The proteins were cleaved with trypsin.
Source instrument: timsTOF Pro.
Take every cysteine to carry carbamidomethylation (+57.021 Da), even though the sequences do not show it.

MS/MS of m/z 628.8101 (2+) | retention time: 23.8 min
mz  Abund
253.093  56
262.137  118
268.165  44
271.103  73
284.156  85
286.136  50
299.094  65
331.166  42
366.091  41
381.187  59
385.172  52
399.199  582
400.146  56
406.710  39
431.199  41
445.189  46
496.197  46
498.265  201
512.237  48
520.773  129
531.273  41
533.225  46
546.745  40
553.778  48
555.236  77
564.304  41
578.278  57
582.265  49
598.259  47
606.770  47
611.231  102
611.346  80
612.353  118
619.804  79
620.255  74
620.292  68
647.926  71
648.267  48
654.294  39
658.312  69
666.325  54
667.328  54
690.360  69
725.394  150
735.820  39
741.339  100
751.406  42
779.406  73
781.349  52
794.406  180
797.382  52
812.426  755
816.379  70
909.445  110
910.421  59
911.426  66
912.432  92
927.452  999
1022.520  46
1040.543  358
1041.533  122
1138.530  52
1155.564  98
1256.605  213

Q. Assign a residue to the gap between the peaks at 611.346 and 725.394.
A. With a residue mass of 114.043, asparagine (N) matches the gap of 114.048.

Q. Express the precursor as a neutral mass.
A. Evaluating 2 × (m/z − 1.00728) gives 1255.606 Da.

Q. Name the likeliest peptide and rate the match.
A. TDLDSNLVHDK
Confidence in the match: 99%

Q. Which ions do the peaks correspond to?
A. 253.093 -> int(HD), 262.137 -> y2, 381.187 -> y3-H2O, 399.199 -> y3, 406.710 -> y7++, 445.189 -> b4, 498.265 -> y4, 520.773 -> y9++, 546.745 -> b10-H2O++, 578.278 -> y10++, 611.346 -> y5, 619.804 -> precursor-H2O++, 620.292 -> precursor-NH3++, 725.394 -> y6, 741.339 -> b7-H2O, 794.406 -> y7-H2O, 812.426 -> y7, 909.445 -> y8-H2O, 910.421 -> y8-NH3, 911.426 -> y8-NH3 iso1, 927.452 -> y8, 1022.520 -> y9-H2O, 1040.543 -> y9, 1138.530 -> y10-NH3, 1155.564 -> y10, 1256.605 -> precursor

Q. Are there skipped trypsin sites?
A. There are none.

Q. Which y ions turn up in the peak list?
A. y2, y3, y4, y5, y6, y7, y8, y9 and y10.

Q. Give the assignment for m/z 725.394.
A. m/z 725.394 is identified as y6, representing the last 6 residues (NLVHDK), charge 1+.

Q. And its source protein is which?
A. Apolipoprotein B (apoba, A0A8C7U722, Oncorhynchus mykiss), residues 3446 to 3456; the same sequence is also encoded elsewhere (other genes: 1).